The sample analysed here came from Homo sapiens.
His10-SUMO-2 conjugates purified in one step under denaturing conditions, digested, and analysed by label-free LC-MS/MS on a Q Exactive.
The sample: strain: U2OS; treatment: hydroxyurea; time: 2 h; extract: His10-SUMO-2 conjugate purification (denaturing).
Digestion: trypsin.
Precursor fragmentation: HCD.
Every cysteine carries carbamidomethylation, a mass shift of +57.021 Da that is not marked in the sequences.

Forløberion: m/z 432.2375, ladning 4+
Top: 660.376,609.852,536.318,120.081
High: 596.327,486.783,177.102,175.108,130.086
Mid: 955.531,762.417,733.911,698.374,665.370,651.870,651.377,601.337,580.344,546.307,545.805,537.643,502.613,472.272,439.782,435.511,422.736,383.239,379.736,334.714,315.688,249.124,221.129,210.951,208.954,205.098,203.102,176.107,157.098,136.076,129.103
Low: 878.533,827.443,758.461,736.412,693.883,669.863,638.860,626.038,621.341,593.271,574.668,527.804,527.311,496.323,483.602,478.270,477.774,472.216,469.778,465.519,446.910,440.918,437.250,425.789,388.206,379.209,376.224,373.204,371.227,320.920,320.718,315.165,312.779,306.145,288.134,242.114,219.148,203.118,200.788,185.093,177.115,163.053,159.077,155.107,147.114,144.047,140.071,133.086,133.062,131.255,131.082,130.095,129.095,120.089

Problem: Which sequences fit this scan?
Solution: TTGFTFVVDRLREGK
Conf.: 99%
Other possibilities: none

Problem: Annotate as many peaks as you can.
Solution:
147.114,y1
758.461,y6
379.736,y6++
437.250,y7++
486.783,y8++
536.318,y9++
609.852,y10++
660.376,y11++
733.911,y12++
762.417,y13++
203.102,b2
129.103,y1-H2O
130.086,y1-NH3
315.165,y3-H2O
955.531,y8-NH3
477.774,y8-H2O++
478.270,y8-NH3++
527.311,y9-H2O++
527.804,y9-NH3++
601.337,y10-NH3++
651.377,y11-H2O++
185.093,b2-H2O
242.114,b3-H2O
175.108,a2
131.082,TG-CO internal
159.077,TG internal
177.102,GF-CO internal
205.098,GF internal
221.129,FT-CO internal
249.124,FT internal
288.134,TGF-H2O internal
306.145,TGF internal
120.081,F immonium

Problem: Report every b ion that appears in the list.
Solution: b2.

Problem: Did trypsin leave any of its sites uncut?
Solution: Missed after R10 and R12; count 2.

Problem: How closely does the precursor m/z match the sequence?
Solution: Theory gives m/z 432.2375; the error is then 0.0 ppm.